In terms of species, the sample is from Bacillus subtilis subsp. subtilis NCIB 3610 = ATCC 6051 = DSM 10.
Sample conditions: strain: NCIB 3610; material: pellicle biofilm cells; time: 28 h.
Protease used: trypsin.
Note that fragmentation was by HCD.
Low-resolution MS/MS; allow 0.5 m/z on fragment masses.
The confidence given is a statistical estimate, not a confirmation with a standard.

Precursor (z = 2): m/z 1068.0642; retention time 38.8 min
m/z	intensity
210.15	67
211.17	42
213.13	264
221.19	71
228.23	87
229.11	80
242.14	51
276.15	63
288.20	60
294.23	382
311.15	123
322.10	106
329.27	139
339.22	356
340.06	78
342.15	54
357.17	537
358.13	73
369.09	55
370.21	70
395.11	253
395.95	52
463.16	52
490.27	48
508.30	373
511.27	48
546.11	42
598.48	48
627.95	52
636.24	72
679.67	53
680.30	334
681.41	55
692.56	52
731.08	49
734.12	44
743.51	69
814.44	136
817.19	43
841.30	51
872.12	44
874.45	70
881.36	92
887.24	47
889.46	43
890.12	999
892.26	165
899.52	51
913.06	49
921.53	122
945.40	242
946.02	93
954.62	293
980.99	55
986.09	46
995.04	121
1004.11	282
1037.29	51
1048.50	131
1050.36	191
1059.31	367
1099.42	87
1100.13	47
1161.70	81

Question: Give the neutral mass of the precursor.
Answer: 2134.114 Da, the result of (m/z minus 1.00728) times 2.

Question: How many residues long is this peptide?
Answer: Length: 19 residues.

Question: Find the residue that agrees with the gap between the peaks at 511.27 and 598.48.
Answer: The observed gap, 87.21, agrees with the residue mass of serine (S), 87.03.

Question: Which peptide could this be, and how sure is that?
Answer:
1. KVEPGSQFTIRPDGDITFK (very high)

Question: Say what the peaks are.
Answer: 294.23 -> y(2) | 395.11 -> y(3) | 508.30 -> y(4) | 680.30 -> y(6) | 892.26 -> y(8) | 1048.50 -> y(9) | 1161.70 -> y(10) | 890.12 -> y(16)++ | 954.62 -> y(17)++ | 1004.11 -> y(18)++ | 228.23 -> b(2) | 357.17 -> b(3) | 511.27 -> b(5) | 598.48 -> b(6) | 814.44 -> b(15)++ | 921.53 -> b(17)++ | 276.15 -> y(2)-H2O | 490.27 -> y(4)-H2O | 874.45 -> y(8)-H2O | 945.40 -> y(17)-H2O++ | 210.15 -> b(2)-H2O | 339.22 -> b(3)-H2O | 329.27 -> a(3) | 995.04 -> b(18)++ or y(18)-H2O++ | 1059.31 -> p-H2O++ | 358.13 -> b(3) isotope | 395.95 -> y(3) isotope | 681.41 -> y(6) isotope

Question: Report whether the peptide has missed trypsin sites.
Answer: The count is 1, after K1.

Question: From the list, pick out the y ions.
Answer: y2, y3, y4, y6, y8, y9, y10, y16, y17 and y18.

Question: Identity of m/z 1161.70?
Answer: The signal at m/z 1161.70 is annotated y(10): the last 10 residues (IRPDGDITFK), charge 1+.

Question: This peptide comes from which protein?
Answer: Asparagine synthetase [glutamine-hydrolyzing] 1 (asnB, P54420), residues 202 to 220.